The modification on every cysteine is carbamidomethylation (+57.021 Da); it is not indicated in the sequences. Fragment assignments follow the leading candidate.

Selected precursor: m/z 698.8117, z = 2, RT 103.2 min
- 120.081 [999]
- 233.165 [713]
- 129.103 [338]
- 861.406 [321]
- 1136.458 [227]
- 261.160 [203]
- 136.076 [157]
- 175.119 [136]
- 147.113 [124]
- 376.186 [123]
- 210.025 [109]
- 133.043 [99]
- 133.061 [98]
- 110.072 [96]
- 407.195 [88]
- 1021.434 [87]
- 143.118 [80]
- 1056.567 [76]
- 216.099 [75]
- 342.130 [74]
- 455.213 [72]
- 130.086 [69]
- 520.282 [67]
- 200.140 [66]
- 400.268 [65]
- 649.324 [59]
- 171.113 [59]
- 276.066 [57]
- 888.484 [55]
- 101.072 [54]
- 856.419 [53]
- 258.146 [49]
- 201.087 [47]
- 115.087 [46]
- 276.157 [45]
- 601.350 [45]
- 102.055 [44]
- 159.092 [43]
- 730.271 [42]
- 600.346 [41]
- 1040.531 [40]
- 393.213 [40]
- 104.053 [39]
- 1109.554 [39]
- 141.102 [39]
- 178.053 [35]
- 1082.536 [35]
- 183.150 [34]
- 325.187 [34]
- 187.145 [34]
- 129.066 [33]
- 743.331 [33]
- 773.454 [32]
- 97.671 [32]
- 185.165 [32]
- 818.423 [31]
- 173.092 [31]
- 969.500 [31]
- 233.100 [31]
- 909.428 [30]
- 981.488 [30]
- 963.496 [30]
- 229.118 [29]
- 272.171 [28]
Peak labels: 147.113: y1; 276.157: y2; 407.195: y3; 520.282: y4; 649.324: y5; 861.406: y7; 1021.434: y8; 1136.458: y9; 261.160: b2; 376.186: b3; 129.103: y1-H2O; 130.086: y1-NH3; 258.146: y2-H2O; 233.165: a2; 229.118: internal-LD; 276.066: internal-DC; 342.130: internal-PDE; 455.213: internal-PDEL; 102.055: Imm-E; 104.053: Imm-M; 120.081: Imm-F; 133.043: Imm-C(cam)
Interpretation: FLDCPDELMEK (prob. 99%)
Chemical formula: C60H93N13O21S2
Precursor error: +2.7 ppm
Intensity explained: 64%
From protein: Epidermal retinol dehydrogenase 2 (SDR16C5, Q8N3Y7)
Taxon: Homo sapiens
Neutral mass: 1395.609 Da
Order taken from the database: F1-L2, P5-D6

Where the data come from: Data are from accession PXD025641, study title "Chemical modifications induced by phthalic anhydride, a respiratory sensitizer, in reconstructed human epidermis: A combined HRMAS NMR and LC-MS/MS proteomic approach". The sample under study is from Homo sapiens. The sample: material: reconstructed human epidermis; treatment: phthalic anhydride (13C). Digestion protease: trypsin. Measurements were performed with Q Exactive HF as the instrument.